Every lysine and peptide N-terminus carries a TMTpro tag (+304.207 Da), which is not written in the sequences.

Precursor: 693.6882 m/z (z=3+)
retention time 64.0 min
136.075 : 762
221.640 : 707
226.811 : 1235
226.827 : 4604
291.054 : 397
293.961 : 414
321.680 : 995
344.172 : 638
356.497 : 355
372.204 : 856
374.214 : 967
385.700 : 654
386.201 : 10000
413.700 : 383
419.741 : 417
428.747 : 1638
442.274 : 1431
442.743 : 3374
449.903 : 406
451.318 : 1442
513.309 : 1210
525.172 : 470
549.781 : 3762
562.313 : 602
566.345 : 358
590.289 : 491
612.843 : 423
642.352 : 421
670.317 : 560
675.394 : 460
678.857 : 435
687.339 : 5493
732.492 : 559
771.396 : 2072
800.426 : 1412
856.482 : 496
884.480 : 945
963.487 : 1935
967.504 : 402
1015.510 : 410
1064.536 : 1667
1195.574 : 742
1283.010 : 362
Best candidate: HAEEIMTYLPTDQAR (prob. 99%)
Modifications: only the fixed ones | Formula: C84[13C]7H144N22[15N]2O29S | Calculated monoisotopic mass: 2078.0427 Da | Mass error: +0.0 ppm | Bond coverage: 11 of 14 | From protein: Putative ATP-dependent helicase (yejH, Q6MH75) | Protein's organism: Bdellovibrio bacteriovorus | Neutral mass: 2078.043 Da
Annotation:
136.075 : 762 = immonium Y
221.640 : 707 = b1++
226.811 : 1235 = ?
226.827 : 4604 = ?
291.054 : 397 = ?
293.961 : 414 = ?
321.680 : 995 = b3++
344.172 : 638 = y6++
356.497 : 355 = ?
372.204 : 856 = ?
374.214 : 967 = y3+
385.700 : 654 = ?
386.201 : 10000 = b4++
413.700 : 383 = ?
419.741 : 417 = ?
428.747 : 1638 = ?
442.274 : 1431 = b1+
442.743 : 3374 = b5++
449.903 : 406 = ?
451.318 : 1442 = ?
513.309 : 1210 = b2+
525.172 : 470 = ?
549.781 : 3762 = b7-H2O++
562.313 : 602 = ?
566.345 : 358 = ?
590.289 : 491 = y5+
612.843 : 423 = ?
642.352 : 421 = b3+
670.317 : 560 = y6-NH3+
675.394 : 460 = ?
678.857 : 435 = ?
687.339 : 5493 = y6+
732.492 : 559 = ?
771.396 : 2072 = b4+
800.426 : 1412 = y7+
856.482 : 496 = a5+
884.480 : 945 = b5+
963.487 : 1935 = y8+
967.504 : 402 = ?
1015.510 : 410 = b6+
1064.536 : 1667 = y9+
1195.574 : 742 = y10+
1283.010 : 362 = ?

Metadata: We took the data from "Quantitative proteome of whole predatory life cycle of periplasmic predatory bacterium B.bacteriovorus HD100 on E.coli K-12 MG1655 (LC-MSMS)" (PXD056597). Sample: Bdellovibrio bacteriovorus HD100. Experimental condition: strain: HD100 and K-12 MG1655; material: cell pellet; genotype: wild type; medium: Ca/HEPES buffer. Protease: trypsin. The spectra were recorded on Orbitrap Fusion Lumos.